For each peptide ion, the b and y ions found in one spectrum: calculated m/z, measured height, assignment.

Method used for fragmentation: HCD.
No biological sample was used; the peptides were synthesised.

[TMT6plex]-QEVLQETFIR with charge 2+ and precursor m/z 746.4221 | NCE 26
175.119 91 y1
288.203 7 y2
358.229 63 b1
487.271 79 b2
536.319 100 y4
586.340 49 b3
665.362 10 y5
699.424 43 b4
793.420 31 y6
827.482 27 b5
906.504 50 y7
956.525 82 b6
1005.573 72 y8
1057.573 20 b7
1134.615 59 y9
1204.641 31 b8
1317.725 58 b9

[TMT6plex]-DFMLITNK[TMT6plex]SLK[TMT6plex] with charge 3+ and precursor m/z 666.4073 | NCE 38
345.197 100 b1
376.276 79 y1
467.328 17 y4++
489.360 28 y2
492.266 46 b2
524.350 25 y5++
574.874 57 y6++
576.392 46 y3
623.306 68 b3
631.416 40 y7++
687.958 32 y8++
711.415 22 b8++
736.390 70 b4
753.478 21 y9++
754.931 23 b9++
811.473 13 b10++
827.012 30 y10++
849.474 36 b5
933.650 5 y4
950.522 7 b6
1047.693 7 y5
1064.565 6 b7
1148.740 14 y6
1261.824 6 y7

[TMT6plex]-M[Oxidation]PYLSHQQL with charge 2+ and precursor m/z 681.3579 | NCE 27
132.102 1 y1
260.160 10 y2
377.206 18 b1
388.219 14 y3
474.258 4 b2
487.752 16 b6++
525.278 15 y4
551.781 96 b7++
612.310 9 y5
615.811 100 b8++
637.322 4 b3
725.394 2 y6
750.406 13 b4
837.438 17 b5
974.497 25 b6
985.510 9 y8
1102.555 8 b7

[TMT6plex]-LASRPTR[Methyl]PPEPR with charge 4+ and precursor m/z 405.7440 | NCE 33
175.119 16 y1
249.637 3 y4++
272.172 100 y2
298.164 18 y5++
321.851 13 y8+++
329.216 34 b4++
342.552 15 b7+++
343.254 17 b1
374.903 7 b8+++
414.291 18 b2
426.574 5 y11+++
428.266 9 b6++
433.746 8 y7++
450.268 74 b10+++
482.272 63 y8++
482.619 5 b11+++
498.267 28 y4
501.323 11 b3
595.320 24 y5

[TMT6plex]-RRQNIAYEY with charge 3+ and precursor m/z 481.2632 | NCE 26
182.081 29 y1
311.124 1 y2
392.741 2 b4++
449.283 2 b5++
484.801 24 b6++
566.333 40 b7++
630.854 100 b8++

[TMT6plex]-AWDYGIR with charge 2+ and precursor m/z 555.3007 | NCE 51
175.119 100 y1
288.203 52 y2
301.207 34 b1
487.287 10 b2
508.288 33 y4
602.314 64 b3
623.315 2 y5
765.377 3 b4
822.398 3 b5

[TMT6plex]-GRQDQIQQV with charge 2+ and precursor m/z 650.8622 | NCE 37
118.086 3 y1
246.145 10 y2
287.192 1 b1
343.693 100 b4++
374.203 4 y3
407.722 46 b5++
443.293 4 b2
464.264 23 b6++
528.293 88 b7++
571.351 2 b3
592.323 55 b8++
615.346 3 y5
686.378 36 b4
814.437 16 b5
927.521 14 b6
1055.579 17 b7
1183.638 1 b8

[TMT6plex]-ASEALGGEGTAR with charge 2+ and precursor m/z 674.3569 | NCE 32
175.119 100 y1
246.156 14 y2
301.207 54 b1
388.239 21 b2
404.225 87 y4
517.282 61 b3
533.268 5 y5
588.319 72 b4
590.289 11 y6
647.311 48 y7
701.403 79 b5
758.425 34 b6
760.395 33 y8
815.446 31 b7
831.432 59 y9
944.489 75 b8
960.474 24 y10
1001.510 18 b9
1047.506 82 y11
1102.558 32 b10
1173.595 39 b11

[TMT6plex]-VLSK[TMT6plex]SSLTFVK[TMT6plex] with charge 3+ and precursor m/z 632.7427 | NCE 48
329.239 100 b1
376.276 79 y1
442.323 42 b2
443.810 7 b4++
475.344 32 y2
487.326 10 b5++
529.355 20 b3
530.842 29 b6++
587.384 13 b7++
622.413 16 y3
637.908 15 b8++
684.437 1 y8++
723.460 15 y4
784.495 2 y10++
836.544 4 y5
886.613 3 b4
923.576 5 y6
973.645 3 b5
1010.608 4 y7
1060.677 2 b6

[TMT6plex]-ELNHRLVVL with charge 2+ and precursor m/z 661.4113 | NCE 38
231.170 27 y2
359.213 73 b1
362.203 9 b4++
440.254 97 b5++
472.297 21 b2
496.796 55 b6++
546.330 100 b7++
586.340 52 b3
595.864 91 b8++
599.424 12 y5
736.483 18 y6
850.526 33 y7
963.610 52 y8

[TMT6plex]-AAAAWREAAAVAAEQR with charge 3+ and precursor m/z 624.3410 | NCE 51
175.119 69 y1
301.207 42 b1
303.178 58 y2
372.244 65 b2
428.753 8 b6++
432.220 3 y3
443.282 100 b3
493.274 4 b7++
503.257 6 y4
514.319 85 b4
528.793 8 b8++
564.312 17 b9++
574.294 11 y5
599.830 22 b10++
649.364 5 b11++
673.363 5 y6
684.883 3 b12++
700.398 12 b5
744.400 5 y7
815.437 6 y8
886.474 4 y9
1015.517 4 y10
1198.653 2 b10

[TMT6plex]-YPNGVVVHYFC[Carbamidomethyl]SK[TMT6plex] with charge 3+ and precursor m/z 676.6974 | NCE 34
376.276 20 y1
393.234 26 b1
463.308 29 y2
535.768 43 y6++
548.311 61 b8++
585.302 6 y7++
623.338 55 y3
629.843 29 b9++
661.351 30 b4
703.377 10 b10++
760.419 53 b5
770.407 100 y4
818.429 16 y12++
859.488 70 b6
933.470 81 y5
958.556 81 b7
1070.529 26 y6
1095.615 5 b8
1169.598 6 y7